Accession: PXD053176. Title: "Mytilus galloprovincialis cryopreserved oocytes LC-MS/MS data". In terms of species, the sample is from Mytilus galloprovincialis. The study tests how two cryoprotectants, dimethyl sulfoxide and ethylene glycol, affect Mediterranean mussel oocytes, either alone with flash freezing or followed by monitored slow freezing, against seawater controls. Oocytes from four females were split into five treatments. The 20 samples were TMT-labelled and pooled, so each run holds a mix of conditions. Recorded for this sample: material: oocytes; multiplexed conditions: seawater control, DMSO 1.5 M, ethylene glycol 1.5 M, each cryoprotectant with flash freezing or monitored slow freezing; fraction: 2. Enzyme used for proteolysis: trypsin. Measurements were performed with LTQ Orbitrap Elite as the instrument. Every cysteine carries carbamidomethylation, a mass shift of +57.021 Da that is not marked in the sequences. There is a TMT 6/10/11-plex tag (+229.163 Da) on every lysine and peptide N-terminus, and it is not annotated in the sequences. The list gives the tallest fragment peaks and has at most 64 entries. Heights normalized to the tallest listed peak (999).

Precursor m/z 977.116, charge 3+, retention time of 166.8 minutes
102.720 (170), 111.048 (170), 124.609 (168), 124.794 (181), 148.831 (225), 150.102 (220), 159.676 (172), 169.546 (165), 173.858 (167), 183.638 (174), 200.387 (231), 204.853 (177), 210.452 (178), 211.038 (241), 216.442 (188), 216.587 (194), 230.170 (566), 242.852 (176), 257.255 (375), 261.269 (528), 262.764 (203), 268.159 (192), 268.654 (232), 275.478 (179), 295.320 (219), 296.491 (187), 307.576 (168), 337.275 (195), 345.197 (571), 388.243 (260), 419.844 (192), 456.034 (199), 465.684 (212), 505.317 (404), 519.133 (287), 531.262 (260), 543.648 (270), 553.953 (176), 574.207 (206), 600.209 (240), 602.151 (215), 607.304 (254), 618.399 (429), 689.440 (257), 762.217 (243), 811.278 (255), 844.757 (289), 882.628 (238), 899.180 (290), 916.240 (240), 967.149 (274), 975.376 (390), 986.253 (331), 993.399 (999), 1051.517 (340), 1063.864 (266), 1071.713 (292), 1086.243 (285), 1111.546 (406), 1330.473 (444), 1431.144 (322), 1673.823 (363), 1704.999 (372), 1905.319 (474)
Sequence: N(+0.98)ADMSEDMQQDAVDCATQALEK
Confidence: 70%
Alternative assignments: none of these, probability 30%
Measured neutral mass: 2928.326 Da
Peaks accounted for:
102.720 170 none
111.048 170 none
124.609 168 none
124.794 181 none
148.831 225 none
150.102 220 none
159.676 172 none
169.546 165 none
173.858 167 none
183.638 174 none
200.387 231 none
204.853 177 none
210.452 178 none
211.038 241 none
216.442 188 none
216.587 194 none
230.170 566 intact tag
242.852 176 none
257.255 375 none
261.269 528 none
262.764 203 none
268.159 192 none
268.654 232 none
275.478 179 none
295.320 219 none
296.491 187 none
307.576 168 none
337.275 195 none
345.197 571 b1
388.243 260 a2
419.844 192 none
456.034 199 none
465.684 212 none
505.317 404 y2
519.133 287 none
531.262 260 b3
543.648 270 none
553.953 176 none
574.207 206 none
600.209 240 none
602.151 215 none
607.304 254 none
618.399 429 y3
689.440 257 y4
762.217 243 none
811.278 255 none
844.757 289 none
882.628 238 none
899.180 290 none
916.240 240 none
967.149 274 none
975.376 390 b7-H2O
986.253 331 none
993.399 999 b7
1051.517 340 none
1063.864 266 none
1071.713 292 none
1086.243 285 none
1111.546 406 none
1330.473 444 none
1431.144 322 none
1673.823 363 none
1704.999 372 none
1905.319 474 none